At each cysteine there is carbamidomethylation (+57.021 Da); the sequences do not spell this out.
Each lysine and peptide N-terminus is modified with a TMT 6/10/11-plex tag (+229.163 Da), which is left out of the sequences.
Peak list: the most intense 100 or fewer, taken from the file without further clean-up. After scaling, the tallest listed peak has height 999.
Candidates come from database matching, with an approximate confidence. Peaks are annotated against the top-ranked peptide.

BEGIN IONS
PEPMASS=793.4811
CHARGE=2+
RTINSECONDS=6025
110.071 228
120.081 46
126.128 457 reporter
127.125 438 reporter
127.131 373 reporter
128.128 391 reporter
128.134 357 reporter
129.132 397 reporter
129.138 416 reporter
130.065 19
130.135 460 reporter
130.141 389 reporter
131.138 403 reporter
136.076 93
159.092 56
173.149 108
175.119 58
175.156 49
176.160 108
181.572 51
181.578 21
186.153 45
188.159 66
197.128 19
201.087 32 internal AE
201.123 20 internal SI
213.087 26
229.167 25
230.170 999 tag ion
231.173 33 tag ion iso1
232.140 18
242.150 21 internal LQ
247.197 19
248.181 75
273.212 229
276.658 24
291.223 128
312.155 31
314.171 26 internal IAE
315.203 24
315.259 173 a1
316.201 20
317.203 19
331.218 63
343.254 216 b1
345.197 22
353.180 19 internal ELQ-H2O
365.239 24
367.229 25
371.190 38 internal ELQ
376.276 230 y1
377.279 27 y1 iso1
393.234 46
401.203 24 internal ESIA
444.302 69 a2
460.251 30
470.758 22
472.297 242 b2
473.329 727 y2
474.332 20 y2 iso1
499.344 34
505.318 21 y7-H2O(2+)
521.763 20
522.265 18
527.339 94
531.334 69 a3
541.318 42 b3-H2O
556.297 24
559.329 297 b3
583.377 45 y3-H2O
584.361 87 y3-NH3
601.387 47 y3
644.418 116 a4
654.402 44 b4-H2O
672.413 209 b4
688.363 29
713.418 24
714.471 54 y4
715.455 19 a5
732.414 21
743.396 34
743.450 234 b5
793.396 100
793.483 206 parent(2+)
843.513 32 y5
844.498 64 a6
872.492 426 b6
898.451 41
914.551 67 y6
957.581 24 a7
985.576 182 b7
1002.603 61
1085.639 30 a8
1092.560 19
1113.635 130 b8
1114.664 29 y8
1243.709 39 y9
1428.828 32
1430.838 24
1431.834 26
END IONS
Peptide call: IESIAELQPK
Reliability: very strong
Other possibilities: none
Mods: only the fixed ones | Elemental formula: C66[13C]8H126N14[15N]2O21 | Monoisotopic mass: 1584.9493 Da | Share of listed intensity explained: 80% | Cleavages seen: 9 of 9 | From protein: SLIT and NTRK-like protein 5 (Slitrk5, Q810B7) | Protein positions: 398-407 | Taxon: Mus musculus | Residues whose order the peaks leave open: none

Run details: The sample under study is from Mus musculus. Conditions of this sample: strain: C57BL/6J background; material: hippocampus; time: postnatal day 20; extract: total proteome (phospho-enrichment flow-through), high-pH reversed-phase fraction; tmt mix: 5 control and 5 Ndr1/2 double knockout hippocampi; fraction: high-pH fraction 4. Proteins were subjected to digestion with trypsin. Instrument: Orbitrap Eclipse, HCD.